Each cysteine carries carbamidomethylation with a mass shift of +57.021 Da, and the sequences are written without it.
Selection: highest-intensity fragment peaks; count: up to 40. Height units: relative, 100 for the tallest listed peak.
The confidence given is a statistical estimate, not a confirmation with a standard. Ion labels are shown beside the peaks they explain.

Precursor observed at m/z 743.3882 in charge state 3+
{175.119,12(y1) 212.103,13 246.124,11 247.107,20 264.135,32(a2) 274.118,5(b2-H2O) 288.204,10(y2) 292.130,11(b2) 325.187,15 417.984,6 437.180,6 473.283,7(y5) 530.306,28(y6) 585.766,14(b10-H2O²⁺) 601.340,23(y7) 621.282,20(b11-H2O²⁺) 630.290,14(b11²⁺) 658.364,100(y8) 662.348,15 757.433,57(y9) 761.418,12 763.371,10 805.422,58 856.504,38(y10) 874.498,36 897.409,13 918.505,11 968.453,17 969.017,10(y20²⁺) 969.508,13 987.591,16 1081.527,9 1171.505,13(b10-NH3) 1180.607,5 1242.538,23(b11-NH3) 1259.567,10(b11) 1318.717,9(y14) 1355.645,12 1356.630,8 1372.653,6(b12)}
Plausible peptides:
#1 QYPVVDHAYDAIVVGAGGAGLR (confidence 99%)
Calculated monoisotopic mass: 2227.1386 Da
Bonds covered: 11 of 21
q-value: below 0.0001
From protein: Succinate dehydrogenase [ubiquinone] flavoprotein subunit, mitochondrial (SdhA, Q94523)
Precursor neutral mass: 2227.143 Da

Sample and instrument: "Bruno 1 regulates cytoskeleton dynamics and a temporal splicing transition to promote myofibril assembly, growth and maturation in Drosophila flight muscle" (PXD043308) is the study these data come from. Species: Drosophila melanogaster. Experimental condition: material: flight muscle. For digestion, trypsin was used. Fragmentation by HCD; spectra measured on Q Exactive HF.